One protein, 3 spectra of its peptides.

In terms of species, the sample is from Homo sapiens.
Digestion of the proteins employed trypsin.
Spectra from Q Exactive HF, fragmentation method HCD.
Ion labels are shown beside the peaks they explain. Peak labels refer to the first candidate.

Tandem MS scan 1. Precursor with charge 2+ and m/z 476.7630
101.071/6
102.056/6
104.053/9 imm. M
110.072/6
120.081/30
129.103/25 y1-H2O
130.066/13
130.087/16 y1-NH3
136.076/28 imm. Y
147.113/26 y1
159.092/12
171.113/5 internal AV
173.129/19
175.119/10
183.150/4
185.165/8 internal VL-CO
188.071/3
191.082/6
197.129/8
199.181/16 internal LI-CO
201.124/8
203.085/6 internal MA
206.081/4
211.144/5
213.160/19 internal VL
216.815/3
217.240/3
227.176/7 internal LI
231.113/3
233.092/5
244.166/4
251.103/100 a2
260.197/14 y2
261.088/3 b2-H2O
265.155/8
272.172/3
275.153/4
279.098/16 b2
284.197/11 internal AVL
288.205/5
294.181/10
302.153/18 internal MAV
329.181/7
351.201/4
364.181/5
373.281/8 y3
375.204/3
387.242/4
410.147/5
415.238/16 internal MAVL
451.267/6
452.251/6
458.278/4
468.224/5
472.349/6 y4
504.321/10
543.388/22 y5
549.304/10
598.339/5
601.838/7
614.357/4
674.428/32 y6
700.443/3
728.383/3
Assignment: DYMAVLIK 0.99

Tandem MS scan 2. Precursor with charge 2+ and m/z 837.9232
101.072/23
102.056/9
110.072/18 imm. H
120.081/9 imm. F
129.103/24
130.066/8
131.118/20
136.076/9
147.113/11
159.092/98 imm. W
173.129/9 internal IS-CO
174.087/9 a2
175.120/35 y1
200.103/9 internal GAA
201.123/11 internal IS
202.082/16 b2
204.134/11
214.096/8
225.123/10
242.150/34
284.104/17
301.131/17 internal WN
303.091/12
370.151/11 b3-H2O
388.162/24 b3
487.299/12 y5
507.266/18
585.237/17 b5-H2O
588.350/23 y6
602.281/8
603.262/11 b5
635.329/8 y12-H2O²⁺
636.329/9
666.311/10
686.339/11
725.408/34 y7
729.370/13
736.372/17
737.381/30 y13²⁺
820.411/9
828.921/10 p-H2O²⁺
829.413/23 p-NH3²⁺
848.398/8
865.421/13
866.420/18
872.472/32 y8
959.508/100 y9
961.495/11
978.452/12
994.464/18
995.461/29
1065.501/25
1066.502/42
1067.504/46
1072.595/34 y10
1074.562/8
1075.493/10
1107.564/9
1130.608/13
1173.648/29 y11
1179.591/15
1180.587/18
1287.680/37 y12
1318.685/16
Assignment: NSWNTISFHTGAALR 0.99
Probable co-eluting peptide: LQEDKEQMAQQLAEETQGFQR [z=3] - b2 242.150, y4 507.266, y6 736.372, y7 865.421, y8 994.464, y9 1065.501

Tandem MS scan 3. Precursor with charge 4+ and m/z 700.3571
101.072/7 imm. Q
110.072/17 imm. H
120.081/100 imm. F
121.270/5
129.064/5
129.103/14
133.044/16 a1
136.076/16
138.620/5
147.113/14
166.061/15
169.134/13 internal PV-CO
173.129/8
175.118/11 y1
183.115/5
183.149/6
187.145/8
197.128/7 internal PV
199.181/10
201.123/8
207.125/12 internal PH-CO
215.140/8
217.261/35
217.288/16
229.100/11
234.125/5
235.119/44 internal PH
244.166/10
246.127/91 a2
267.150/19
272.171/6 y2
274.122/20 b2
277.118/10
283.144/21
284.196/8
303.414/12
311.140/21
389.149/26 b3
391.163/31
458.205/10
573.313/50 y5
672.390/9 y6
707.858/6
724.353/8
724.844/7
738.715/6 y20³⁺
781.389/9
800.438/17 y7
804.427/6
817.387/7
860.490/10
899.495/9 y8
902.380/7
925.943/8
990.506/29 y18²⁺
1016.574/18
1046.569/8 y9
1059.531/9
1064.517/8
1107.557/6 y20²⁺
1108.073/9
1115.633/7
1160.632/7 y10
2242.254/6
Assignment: C[Carbamidomethyl]LDPVPHPINFGGPHNFVQVPGFPR 0.99

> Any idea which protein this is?
Contactin-associated protein 1 (CNTNAP1, P78357).

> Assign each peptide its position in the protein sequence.
CLDPVPHPINFGGPHNFVQVPGFPR (355-379), NSWNTISFHTGAALR (783-797), DYMAVLIK (1106-1113).

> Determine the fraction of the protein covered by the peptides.
48 of the 1384 residues, or 3%.